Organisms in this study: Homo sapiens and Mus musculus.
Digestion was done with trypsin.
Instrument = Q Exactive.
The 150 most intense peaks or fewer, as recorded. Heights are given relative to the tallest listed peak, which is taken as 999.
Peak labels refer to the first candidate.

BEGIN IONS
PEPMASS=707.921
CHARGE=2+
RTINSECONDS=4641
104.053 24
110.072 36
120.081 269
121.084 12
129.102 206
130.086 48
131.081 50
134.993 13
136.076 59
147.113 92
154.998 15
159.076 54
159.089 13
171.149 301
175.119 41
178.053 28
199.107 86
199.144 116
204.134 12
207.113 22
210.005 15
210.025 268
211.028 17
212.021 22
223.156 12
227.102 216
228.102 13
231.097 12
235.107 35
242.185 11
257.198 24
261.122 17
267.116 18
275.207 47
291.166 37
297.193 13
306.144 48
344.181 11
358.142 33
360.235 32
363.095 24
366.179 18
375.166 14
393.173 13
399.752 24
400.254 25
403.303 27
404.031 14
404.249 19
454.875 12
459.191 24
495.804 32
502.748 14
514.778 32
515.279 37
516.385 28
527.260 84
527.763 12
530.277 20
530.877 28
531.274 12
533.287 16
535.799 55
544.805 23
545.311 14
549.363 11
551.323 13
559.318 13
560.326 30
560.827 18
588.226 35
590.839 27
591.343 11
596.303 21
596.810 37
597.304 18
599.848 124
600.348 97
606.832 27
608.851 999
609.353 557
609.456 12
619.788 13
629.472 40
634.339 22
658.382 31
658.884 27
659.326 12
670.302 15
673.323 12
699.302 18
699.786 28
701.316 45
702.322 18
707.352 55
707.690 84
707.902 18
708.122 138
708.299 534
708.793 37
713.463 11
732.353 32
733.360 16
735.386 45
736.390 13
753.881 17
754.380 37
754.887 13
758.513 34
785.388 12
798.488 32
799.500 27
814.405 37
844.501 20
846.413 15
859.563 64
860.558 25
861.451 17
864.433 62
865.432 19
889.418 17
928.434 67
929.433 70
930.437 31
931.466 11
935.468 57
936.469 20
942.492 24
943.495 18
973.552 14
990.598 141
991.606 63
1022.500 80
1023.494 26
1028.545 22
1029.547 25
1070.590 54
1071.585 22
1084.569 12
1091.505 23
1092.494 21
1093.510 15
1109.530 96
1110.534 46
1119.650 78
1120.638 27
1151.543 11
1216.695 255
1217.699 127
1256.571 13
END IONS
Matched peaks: 147.11 y1 +K | 275.21 y2 +K | 403.30 y3 +K | 516.39 y4 +L | 629.47 y5 +I | 758.51 y6 +E | 859.56 y7 +T | 990.60 y8 +M | 495.80 y8^2 | 1119.65 y9 +E | 560.33 y9^2 | 1216.70 y10 +P | 608.85 y10^2 | 658.38 y11^2 +V | 199.14 b2 +VV | 129.10 y1-H2O | 130.09 y1-NH3 | 257.20 y2-H2O | 551.32 y9-H2O^2 | 599.85 y10-H2O^2 | 171.15 a2 | 199.11 int. PE-CO | 227.10 int. PE | 231.10 int. TE | 242.19 int. LK | 344.18 int. TEI | 358.14 int. PEM | 459.19 int. PEMT | 701.32 int. PEMTEI | 104.05 imm(M) | 560.83 y9^2 M+1 | 600.35 y10-H2O^2 M+1 | 609.35 y10^2 M+1 | 658.88 y11^2 M+1 | 702.32 int. PEMTEI M+1 | 991.61 y8 M+1 | 1217.70 y10 M+1
Potential peptides:
* VVPEMTEILKKK (0.99)
Modified residues: none; Elemental formula: C64H115N15O18S; Monoisotopic mass: 1413.8265 Da; Bond coverage: 11 of 11; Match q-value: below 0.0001; Observed mass: 1413.827 Da
Likely interfering peptide: IRMEPWDYPAKQEDKGR, 3+, precursor 707.02. Ions: 175.12 y1 | 360.24 y3 | 530.28 b4 | 928.43 b7 | 1028.55 y9